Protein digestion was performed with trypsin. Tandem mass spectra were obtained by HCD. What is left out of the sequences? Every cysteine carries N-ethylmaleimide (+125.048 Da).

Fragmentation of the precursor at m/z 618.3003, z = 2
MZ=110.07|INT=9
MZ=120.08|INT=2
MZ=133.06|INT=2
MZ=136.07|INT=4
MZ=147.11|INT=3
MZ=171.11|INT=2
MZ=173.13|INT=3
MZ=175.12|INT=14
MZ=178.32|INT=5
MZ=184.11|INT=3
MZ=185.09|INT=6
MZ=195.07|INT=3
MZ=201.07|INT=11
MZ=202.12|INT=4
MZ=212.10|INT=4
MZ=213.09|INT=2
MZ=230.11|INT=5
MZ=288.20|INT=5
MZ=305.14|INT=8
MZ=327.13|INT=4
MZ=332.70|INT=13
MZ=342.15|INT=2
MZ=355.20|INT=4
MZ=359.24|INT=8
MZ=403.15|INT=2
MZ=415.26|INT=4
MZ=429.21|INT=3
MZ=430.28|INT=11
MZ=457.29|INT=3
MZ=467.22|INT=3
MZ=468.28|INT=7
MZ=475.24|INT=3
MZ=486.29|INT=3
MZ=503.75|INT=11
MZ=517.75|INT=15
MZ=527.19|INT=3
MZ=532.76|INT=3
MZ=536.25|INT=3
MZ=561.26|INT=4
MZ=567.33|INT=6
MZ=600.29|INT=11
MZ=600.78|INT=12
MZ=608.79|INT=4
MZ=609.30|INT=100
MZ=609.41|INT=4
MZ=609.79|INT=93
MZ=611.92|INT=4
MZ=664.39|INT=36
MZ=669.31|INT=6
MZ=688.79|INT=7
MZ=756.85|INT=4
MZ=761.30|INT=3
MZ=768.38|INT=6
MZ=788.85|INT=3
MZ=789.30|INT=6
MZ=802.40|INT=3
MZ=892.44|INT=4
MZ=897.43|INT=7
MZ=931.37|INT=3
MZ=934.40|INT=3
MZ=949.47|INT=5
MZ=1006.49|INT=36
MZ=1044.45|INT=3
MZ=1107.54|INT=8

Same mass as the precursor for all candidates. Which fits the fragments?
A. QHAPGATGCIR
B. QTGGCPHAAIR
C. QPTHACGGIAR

Selected: B, QTGGCPHAAIR. Ion types: b and y; matched: 4 for A, 14 for B and 3 for C.

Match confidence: 99%
Peaks accounted for:
mz,ion
609.30,precursor-H2O++
609.79,precursor-NH3++
664.39,y6+
1006.49,y9+
175.12,y1+
332.70,y6++
430.28,y4+
503.75,y9++
110.07,immonium H
1107.54,y10+
359.24,y3+
567.33,y5+
789.30,b7-NH3+
230.11,b2+
288.20,y2+
949.47,y8+
212.10,b2-H2O+
892.44,y7+
202.12,a2+
327.13,b4-NH3+
931.37,b9-NH3+
1044.45,b10-NH3+
475.24,y8++
213.09,b2-NH3+